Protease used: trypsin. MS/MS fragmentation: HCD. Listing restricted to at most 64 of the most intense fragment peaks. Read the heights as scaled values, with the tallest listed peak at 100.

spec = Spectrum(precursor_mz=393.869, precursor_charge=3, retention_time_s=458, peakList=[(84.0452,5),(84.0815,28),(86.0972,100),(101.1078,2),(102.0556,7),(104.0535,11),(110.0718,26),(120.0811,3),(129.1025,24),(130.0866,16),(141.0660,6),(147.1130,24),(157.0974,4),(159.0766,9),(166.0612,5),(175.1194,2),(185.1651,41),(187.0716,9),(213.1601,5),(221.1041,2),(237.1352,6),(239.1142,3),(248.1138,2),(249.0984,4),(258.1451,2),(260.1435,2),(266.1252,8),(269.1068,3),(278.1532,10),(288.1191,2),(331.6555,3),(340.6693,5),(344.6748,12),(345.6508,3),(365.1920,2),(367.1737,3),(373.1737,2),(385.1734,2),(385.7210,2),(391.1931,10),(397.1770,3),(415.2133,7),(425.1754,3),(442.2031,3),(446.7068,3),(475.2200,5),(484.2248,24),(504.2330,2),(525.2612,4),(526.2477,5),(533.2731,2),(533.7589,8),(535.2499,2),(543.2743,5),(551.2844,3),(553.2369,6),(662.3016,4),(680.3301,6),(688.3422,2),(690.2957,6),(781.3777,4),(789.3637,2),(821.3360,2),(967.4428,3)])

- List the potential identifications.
  LVGETHQHMK
Posterior probability: 0.99

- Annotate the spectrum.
  immonium E-H2O 84.0452, immonium K-NH3 84.0815, immonium L/I 86.0972, immonium K 101.1078, immonium E 102.0556, immonium M 104.0535, immonium H 110.0718, y1-H2O 129.1025, y1-NH3 130.0866, y1 147.1130, internal VG 157.0974, internal GE-CO 159.0766, a2 185.1651, internal GE 187.0716, b2 213.1601, internal TH-H2O 221.1041, internal TH 239.1142, y2-H2O 260.1435, internal HQ 266.1252, internal HM 269.1068, y2 278.1532, internal GET 288.1191, y5(2+) 340.6693, internal THQ 367.1737, y6(2+) 391.1931, y3 415.2133, internal GETH 425.1754, y7-H2O(2+) 446.7068, y8-H2O(2+) 475.2200, y8(2+) 484.2248, internal THQH 504.2330, y4-H2O 525.2612, y4-NH3 526.2477, y9(2+) 533.7589, y4 543.2743, y5 680.3301, y6 781.3777, y8 967.4428